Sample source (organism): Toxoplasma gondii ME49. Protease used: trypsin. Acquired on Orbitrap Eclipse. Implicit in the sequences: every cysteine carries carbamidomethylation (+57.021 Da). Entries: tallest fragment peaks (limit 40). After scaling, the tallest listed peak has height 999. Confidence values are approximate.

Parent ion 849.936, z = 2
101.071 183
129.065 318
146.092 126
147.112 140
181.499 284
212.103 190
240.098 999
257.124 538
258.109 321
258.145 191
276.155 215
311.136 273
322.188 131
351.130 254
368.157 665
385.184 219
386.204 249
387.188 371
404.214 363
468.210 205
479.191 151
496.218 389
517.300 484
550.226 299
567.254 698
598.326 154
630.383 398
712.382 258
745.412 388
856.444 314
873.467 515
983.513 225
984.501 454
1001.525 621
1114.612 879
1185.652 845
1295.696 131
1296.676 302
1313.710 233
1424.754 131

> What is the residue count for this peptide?
Length: 14 residues.

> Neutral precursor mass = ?
That works out to 1697.857 Da: (m/z − 1.00728) × 2.

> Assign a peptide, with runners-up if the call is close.
EQQQALQQDLLQEK
Confidence: 99%
Competing matches: none close

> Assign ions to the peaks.
240.098 [b2-H2O], 1114.612 [y9], 1185.652 [y10], 567.254 [b5-H2O], 368.157 [b3-H2O], 1001.525 [y8], 257.124 [QQ internal], 873.467 [y7], 517.300 [y4], 984.501 [y8-NH3], 630.383 [y5], 496.218 [b4-H2O], 745.412 [y6], 387.188 [y3-NH3], 404.214 [y3], 258.109 [b2], 856.444 [y7-NH3], 1296.676 [y11-NH3], 712.382 [y12-H2O²⁺], 386.204 [y3-H2O], 1313.710 [y11], 983.513 [y8-H2O], 385.184 [QQQ internal], 276.155 [y2], 258.145 [y2-H2O], 101.071 [Imm-Q], 147.112 [y1], 1295.696 [y11-H2O], 1424.754 [y12-NH3]

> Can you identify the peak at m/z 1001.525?
m/z 1001.525 is assigned as y8, that is, the last 8 residues (QQDLLQEK), charge 1+.